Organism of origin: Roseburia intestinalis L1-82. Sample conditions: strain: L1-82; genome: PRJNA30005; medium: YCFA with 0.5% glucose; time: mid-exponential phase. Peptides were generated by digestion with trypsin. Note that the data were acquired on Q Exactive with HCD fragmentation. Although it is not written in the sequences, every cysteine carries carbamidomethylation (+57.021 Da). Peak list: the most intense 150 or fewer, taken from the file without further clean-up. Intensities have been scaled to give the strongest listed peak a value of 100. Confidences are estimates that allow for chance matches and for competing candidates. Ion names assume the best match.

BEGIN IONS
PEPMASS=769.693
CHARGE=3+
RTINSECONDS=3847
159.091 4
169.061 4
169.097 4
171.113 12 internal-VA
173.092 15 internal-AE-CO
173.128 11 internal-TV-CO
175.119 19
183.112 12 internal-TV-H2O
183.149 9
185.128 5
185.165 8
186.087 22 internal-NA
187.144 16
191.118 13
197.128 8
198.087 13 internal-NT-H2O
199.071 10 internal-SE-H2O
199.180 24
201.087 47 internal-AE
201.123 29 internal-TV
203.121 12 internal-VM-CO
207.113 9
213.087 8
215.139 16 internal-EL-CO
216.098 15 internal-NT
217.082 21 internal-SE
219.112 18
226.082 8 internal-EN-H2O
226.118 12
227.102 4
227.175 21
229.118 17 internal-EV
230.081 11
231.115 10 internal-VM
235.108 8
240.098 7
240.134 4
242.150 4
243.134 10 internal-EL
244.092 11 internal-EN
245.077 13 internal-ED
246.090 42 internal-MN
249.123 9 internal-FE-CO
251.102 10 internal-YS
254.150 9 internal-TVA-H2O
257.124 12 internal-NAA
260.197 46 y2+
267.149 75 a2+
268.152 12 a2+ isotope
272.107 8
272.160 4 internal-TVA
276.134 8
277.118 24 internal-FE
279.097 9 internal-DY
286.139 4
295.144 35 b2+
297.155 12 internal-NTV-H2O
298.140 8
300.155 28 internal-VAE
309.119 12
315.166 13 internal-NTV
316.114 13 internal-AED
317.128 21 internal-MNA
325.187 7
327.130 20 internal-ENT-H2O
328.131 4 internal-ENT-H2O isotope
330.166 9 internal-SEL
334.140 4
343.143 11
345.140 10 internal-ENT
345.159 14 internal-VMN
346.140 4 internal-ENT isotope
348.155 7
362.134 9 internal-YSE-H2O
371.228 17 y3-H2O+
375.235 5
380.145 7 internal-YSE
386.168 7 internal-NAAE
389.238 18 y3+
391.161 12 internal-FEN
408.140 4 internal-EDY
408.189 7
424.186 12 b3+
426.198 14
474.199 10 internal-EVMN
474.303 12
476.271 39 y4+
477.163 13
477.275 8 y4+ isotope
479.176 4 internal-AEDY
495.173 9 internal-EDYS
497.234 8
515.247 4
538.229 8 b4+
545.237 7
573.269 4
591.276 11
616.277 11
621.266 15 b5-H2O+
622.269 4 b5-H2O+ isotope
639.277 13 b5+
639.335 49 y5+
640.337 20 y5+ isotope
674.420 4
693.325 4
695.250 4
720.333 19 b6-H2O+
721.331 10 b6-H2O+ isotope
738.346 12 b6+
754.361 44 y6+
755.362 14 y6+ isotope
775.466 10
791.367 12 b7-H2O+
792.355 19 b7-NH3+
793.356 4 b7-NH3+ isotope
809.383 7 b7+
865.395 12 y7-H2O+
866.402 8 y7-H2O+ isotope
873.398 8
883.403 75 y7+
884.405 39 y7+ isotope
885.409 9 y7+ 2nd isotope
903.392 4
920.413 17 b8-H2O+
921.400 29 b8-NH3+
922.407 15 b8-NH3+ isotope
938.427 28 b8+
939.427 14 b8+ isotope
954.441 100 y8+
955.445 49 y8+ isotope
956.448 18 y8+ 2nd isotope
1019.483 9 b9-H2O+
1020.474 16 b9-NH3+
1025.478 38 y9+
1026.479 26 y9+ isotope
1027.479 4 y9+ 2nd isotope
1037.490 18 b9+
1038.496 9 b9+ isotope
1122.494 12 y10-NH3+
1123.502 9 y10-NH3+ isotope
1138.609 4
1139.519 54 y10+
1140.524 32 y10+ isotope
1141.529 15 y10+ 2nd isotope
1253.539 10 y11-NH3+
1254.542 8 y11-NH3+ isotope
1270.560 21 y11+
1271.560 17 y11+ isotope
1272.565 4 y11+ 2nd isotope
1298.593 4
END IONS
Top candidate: FFENTVAEVMNAAEDYSELK
Assignment confidence: high, 99%
Chemical formula: C102H151N23O36S
Monoisotopic mass: 2306.0413 Da
Share of listed intensity explained: 81%
Observed mass: 2306.057 Da
Residues the ladder does not order: L19-K20